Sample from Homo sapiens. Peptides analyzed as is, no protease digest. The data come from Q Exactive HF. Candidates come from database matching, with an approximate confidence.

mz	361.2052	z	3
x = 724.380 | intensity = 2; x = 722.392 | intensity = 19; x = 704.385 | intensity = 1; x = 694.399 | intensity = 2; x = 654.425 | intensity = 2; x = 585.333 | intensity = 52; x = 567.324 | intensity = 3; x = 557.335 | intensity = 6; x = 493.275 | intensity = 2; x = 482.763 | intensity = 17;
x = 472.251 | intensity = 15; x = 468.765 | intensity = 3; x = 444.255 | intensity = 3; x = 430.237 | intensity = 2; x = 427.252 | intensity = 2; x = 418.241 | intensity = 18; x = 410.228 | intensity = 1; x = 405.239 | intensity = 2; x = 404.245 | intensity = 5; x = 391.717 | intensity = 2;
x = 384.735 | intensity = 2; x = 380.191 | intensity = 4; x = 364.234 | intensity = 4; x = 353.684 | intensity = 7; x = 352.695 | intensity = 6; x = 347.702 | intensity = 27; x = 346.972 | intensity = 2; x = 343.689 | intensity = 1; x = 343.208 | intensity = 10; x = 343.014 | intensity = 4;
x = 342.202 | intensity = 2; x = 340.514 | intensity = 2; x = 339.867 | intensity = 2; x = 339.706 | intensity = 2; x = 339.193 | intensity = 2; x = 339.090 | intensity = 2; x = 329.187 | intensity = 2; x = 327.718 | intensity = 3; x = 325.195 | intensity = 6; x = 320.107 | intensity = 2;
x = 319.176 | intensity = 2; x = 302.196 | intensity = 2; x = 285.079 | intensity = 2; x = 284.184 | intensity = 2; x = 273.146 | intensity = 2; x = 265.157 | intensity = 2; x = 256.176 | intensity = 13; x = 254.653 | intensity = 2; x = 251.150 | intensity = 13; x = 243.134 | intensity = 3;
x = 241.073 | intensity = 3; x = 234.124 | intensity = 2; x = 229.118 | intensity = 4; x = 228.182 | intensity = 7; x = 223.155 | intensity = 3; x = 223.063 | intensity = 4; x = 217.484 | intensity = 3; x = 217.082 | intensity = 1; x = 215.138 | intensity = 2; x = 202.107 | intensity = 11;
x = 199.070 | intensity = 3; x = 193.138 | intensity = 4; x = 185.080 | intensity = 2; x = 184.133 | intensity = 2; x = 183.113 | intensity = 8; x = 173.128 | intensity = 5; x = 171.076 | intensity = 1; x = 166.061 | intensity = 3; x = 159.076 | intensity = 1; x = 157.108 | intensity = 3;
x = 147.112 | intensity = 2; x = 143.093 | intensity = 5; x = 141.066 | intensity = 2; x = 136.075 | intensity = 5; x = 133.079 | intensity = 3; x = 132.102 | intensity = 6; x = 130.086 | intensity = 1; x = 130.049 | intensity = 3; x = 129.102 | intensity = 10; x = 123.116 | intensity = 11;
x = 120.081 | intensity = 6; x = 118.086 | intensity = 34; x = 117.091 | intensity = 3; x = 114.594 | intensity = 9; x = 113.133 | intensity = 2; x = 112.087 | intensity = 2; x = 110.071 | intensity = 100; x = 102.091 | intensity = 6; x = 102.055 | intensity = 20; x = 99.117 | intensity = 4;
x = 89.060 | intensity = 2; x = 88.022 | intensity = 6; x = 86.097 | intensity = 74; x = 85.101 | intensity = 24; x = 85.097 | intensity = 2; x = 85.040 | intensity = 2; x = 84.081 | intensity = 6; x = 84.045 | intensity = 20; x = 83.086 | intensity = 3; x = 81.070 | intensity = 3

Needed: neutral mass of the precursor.
(m/z − 1.00728) × 3 = 1080.594 Da.

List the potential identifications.
RVSELHLEV
ID confidence: confident, 99%
Close rivals: none

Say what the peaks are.
118.09,y1
256.18,b2
343.21,b3
472.25,b4
585.33,b5
722.39,b6
418.24,b7^2+
482.76,b8^2+
229.12,y2-H2O
342.20,y3-H2O
120.08,b2-NH3^2+
325.20,b3-H2O
567.32,b5-H2O
704.39,b6-H2O
352.70,b6-H2O^2+
228.18,a2
444.26,a4
557.34,a5
694.40,a6
199.07,internal-SE-H2O
215.14,internal-EL-CO
217.08,internal-SE
223.16,internal-LH-CO
243.13,internal-EL
251.15,internal-LH
364.23,internal-LHL
380.19,internal-ELH
493.28,internal-ELHL
84.05,imm. E-H2O
86.10,imm. L/I
102.06,imm. E
110.07,imm. H
112.09,imm. R-NH3

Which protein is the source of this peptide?
Protein kinase C and casein kinase substrate in neurons protein 2 (PACSIN2, Q9UNF0), residues 92 to 100.